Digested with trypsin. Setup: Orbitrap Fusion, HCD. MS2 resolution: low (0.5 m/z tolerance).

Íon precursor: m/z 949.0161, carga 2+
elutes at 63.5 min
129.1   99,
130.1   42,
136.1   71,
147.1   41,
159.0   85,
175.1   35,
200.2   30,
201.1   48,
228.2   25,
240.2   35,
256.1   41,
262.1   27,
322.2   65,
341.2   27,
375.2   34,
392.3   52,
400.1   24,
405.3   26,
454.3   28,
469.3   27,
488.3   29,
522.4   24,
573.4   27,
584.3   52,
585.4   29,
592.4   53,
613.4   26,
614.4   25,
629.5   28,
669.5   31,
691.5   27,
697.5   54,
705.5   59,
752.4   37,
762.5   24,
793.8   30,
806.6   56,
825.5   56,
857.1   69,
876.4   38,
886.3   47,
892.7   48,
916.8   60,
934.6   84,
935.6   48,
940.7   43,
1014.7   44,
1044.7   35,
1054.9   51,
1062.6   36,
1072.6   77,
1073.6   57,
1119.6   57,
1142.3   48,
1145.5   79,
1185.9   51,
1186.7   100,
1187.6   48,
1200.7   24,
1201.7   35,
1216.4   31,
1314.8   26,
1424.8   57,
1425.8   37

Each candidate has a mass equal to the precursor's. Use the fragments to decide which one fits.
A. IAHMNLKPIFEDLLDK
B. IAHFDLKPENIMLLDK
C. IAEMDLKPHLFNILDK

Select B (IAHFDLKPENIMLLDK). Tally of matched b and y ions: 9 for A, 15 for B and 10 for C.

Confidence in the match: 0.99
Fragment ions:
y1	147.1
y2	262.1
y3	375.2
y4	488.3
y9	1072.6
y10	1200.7
y14^2	857.1
y15^2	892.7
b3	322.2
b4	469.3
b5	584.3
b6	697.5
b7	825.5
b12^2	705.5
y1-18	129.1
y9 M+1	1073.6